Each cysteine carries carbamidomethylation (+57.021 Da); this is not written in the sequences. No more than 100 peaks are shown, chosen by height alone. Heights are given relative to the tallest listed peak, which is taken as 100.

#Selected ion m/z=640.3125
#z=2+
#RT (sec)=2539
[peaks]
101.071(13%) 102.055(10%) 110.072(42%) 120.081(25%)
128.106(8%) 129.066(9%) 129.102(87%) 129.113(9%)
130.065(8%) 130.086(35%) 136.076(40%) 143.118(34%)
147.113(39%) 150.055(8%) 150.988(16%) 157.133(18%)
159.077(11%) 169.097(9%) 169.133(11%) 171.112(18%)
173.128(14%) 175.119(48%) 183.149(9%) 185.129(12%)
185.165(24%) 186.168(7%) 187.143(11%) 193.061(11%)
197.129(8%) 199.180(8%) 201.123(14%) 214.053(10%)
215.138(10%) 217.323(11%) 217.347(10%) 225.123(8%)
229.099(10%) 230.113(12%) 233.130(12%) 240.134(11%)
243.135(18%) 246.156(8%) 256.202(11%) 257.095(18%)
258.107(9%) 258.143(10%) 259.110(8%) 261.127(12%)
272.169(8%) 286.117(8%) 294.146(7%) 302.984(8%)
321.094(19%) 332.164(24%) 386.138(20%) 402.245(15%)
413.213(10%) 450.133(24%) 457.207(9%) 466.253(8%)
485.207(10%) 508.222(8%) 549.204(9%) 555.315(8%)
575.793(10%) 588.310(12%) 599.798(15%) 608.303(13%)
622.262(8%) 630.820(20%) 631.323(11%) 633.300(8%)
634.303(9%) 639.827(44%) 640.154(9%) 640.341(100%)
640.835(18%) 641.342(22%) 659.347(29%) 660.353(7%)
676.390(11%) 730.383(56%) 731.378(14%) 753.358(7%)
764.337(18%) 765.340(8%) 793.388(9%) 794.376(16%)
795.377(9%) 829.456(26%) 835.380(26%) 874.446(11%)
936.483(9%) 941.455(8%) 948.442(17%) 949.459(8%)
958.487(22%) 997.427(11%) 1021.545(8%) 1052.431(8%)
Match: ALM(+15.99)LAMGYHEK, probability 0.99
PTMs: oxidation on M3
Chemical formula: C56H90N14O16S2
Calculated mass: 1278.6101 Da
Mass error: +0.3 ppm
Explained intensity: 24%
From protein: NEDD8 ultimate buster 1 (Nub1, P54729)
Order not shown by the fragments: A1-L2, G7-Y8, H9-E10
Assigned peaks:
imm. E: 102.055
imm. H: 110.072
y1-H2O+: 129.102
y1-NH3+: 130.086
imm. Y: 136.076
y1+: 147.113
a2+: 157.133
b2+: 185.129
y2-H2O+: 258.143
b3+: 332.164
y3+: 413.213
y5+: 633.300
y6+: 764.337
y6+ iso1: 765.340
y7+: 835.380

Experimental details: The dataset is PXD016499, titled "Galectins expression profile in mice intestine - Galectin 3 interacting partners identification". Taxon: Mus musculus. Protease used: trypsin. MS/MS fragmentation: HCD.